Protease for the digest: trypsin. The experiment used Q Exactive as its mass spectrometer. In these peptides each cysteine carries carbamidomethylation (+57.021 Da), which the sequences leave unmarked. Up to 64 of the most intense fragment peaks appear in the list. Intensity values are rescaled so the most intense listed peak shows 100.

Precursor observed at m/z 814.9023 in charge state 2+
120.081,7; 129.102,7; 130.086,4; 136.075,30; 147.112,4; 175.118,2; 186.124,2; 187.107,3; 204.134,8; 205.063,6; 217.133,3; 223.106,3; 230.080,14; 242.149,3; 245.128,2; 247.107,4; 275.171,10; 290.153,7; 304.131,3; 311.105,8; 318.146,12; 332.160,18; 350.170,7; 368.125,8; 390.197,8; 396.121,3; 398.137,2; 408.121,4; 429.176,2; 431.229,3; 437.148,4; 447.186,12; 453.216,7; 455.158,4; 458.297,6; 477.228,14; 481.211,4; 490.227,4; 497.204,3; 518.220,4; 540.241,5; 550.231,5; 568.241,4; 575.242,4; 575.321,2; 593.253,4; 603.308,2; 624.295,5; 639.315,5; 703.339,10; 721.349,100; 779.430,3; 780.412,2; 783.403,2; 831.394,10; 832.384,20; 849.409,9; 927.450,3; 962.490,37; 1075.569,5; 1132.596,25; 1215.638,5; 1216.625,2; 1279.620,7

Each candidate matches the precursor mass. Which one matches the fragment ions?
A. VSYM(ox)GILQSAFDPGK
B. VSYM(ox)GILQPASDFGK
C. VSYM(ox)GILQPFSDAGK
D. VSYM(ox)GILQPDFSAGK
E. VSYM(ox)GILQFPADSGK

VSYM(ox)GILQPFSDAGK, choice C.

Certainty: very high
Peak annotations: 120.08 = imm. F; 129.10 = y1-H2O; 130.09 = y1-NH3; 136.08 = imm. Y; 147.11 = y1; 186.12 = y2-H2O; 187.11 = b2; 204.13 = y2; 205.06 = int. M(ox)G; 217.13 = int. PF-CO; 242.15 = int. LQ; 245.13 = int. PF; 275.17 = y3; 311.11 = int. YM(ox); 318.15 = int. M(ox)GI; 332.16 = b3-H2O; 350.17 = b3; 368.13 = int. YM(ox)G; 390.20 = y4; 398.14 = int. SYM(ox); 431.23 = int. M(ox)GIL; 447.19 = int. PFSD; 455.16 = int. SYM(ox)G; 477.23 = y5; 481.21 = int. YM(ox)GI; 490.23 = b5-CH4SO; 497.20 = b4; 518.22 = int. PFSDA; 575.24 = int. PFSDAG; 603.31 = b6-CH4SO; 624.30 = y6; 703.34 = y7-H2O; 721.35 = y7; 831.39 = y8-H2O; 832.38 = y8-NH3; 849.41 = y8; 962.49 = y9; 1075.57 = y10; 1132.60 = y11; 1215.64 = y12-CH4SO; 1279.62 = y12